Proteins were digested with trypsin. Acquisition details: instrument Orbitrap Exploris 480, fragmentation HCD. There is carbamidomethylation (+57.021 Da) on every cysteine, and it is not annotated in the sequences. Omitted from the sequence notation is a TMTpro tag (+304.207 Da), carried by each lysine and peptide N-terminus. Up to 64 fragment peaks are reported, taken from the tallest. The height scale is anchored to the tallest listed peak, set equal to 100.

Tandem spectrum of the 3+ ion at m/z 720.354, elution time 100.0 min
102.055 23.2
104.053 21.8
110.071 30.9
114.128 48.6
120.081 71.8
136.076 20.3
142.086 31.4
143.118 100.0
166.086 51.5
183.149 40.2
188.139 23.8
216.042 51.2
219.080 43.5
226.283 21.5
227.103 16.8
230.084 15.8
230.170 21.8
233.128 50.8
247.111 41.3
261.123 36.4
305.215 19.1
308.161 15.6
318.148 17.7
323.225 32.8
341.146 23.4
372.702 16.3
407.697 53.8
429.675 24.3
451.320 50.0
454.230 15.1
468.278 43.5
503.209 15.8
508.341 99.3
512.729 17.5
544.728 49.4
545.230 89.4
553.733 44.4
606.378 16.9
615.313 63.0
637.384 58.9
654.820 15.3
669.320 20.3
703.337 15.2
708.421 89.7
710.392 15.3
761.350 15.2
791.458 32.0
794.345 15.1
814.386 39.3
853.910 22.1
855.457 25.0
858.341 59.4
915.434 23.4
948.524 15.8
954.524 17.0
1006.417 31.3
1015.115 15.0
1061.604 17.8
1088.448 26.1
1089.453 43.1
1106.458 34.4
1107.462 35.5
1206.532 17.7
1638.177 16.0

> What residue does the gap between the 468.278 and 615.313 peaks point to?
Gap 147.035: methionine (M) with oxidation, residue mass 147.035.

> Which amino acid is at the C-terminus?
K, that is, lysine.

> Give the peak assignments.
- y(2), 508.341
- y(4), 708.421
- imm. F, 120.081
- b(2), 615.313
- b(3), 858.341
- y(3), 637.384
- imm. Y(ph), 216.042
- y(1), 451.320
- b(1), 468.278
- b(5) 13C, 1107.462
- b(5), 1106.458
- y(5)-CH4SO, 791.458
- b(5)-H2O, 1088.448
- y(5), 855.457
- imm. E, 102.055
- imm. M, 104.053
- imm. Y, 136.076
- intact tag, 305.215
- internal VM[Oxidation]A, 318.148
- y(6), 954.524
- b(3)-CH4SO, 794.345

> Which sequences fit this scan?
YM[Oxidation]Y[Phospho]FTVVM[Oxidation]AEGK, 99%